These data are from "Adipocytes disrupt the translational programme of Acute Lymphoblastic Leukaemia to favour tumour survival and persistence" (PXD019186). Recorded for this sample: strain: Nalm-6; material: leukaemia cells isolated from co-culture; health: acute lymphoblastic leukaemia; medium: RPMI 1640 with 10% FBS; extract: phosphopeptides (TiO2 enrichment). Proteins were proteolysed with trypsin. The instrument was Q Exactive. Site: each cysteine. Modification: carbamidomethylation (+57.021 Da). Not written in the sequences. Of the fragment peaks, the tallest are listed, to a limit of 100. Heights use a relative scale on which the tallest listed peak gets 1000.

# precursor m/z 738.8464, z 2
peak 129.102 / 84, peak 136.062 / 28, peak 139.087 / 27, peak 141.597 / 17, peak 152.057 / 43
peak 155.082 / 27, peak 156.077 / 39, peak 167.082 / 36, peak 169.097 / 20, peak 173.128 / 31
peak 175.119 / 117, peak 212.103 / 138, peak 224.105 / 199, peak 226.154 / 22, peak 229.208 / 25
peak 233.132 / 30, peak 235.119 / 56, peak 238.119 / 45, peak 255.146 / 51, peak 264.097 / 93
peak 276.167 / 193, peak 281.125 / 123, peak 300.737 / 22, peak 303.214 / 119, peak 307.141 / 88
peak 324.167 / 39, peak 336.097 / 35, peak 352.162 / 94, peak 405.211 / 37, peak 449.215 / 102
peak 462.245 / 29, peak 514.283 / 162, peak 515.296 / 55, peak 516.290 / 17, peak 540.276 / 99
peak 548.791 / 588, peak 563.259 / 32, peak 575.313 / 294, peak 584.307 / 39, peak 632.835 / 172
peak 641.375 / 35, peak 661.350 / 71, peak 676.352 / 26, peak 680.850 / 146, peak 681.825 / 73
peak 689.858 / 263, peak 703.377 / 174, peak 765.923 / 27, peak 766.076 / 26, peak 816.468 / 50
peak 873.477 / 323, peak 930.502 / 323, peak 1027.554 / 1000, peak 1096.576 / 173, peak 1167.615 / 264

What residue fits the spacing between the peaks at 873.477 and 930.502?
Peak-to-peak difference 57.025; matches glycine (G), residue mass 57.021.

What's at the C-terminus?
R = arginine.

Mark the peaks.
175.119 y1, 276.167 y2, 405.211 y3, 575.313 y5, 703.377 y6, 873.477 y8, 930.502 y9, 1027.554 y10, 514.283 y10 2+, 681.825 y13 2+, 212.103 b3, 1096.576 y11-H3PO4, 548.791 y11-H3PO4 2+, 1167.615 y12-H3PO4, 584.307 y12-H3PO4 2+, 632.835 y13-H3PO4 2+, 661.350 y14-H3PO4 2+, 352.162 b5-H3PO4, 449.215 b6-H3PO4, 563.259 b8-H3PO4, 689.858 precursor-H3PO4 2+, 155.082 internal GP, 169.097 internal PA, 336.097 internal PAS(+79.97)

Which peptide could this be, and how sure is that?
GGPAS(+79.97)PGGLQGLETR, 99%

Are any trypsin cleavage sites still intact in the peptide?
No site was missed.

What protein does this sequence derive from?
Holliday junction recognition protein (HJURP, Q8NCD3), residues 469 to 483.

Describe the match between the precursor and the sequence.
We calculate m/z 738.8458, so the error is +0.9 ppm.

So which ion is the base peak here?
You are looking at y10 at m/z 1027.554, which corresponds to the last 10 residues (PGGLQGLETR), charge 1+.